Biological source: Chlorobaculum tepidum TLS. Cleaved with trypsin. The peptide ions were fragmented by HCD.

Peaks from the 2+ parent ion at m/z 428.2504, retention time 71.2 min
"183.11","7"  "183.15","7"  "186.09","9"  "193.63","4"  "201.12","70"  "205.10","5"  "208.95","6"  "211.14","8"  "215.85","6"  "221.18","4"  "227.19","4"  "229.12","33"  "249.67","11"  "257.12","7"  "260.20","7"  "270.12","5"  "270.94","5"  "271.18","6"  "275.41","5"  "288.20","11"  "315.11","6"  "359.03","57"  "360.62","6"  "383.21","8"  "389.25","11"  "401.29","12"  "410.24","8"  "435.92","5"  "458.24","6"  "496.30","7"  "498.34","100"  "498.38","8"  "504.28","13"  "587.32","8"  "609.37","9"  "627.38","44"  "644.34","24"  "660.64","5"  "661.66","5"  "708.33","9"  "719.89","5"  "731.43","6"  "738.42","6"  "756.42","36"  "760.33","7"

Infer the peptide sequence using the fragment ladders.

The neutral mass calculated from the precursor m/z 428.2504 and charge 2+ is 854.486 Da.

y series, reading in from the C-terminus, initial value water plus a proton (19.018):
y2 288.20: +269.18 = maybe L/I + R; order not shown
y3 401.29: +113.09 = L/I
y4 498.34: +97.05 = P
y5 627.38: +129.04 = E
y6 756.42: +129.04 = E
What remains between the final y ion and the whole peptide (MH+)? 99.07 = V

From these steps alone: VEEPL[269.18 Da]. Read L as L or I.

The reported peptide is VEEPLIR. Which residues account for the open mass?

269.18: IR, 269.185 by calculation
The peptide's calculated mass is 854.486 Da.

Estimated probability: 99%
Labelled peaks: 288.20 [y2 +IR] | 401.29 [y3 +L] | 498.34 [y4 +P] | 249.67 [y4++] | 627.38 [y5 +E] | 756.42 [y6 +E] | 229.12 [b2 +VE] | 271.18 [y2-NH3] | 609.37 [y5-H2O] | 738.42 [y6-H2O] | 201.12 [a2] | 183.15 [int. PL-CO] | 211.14 [int. PL]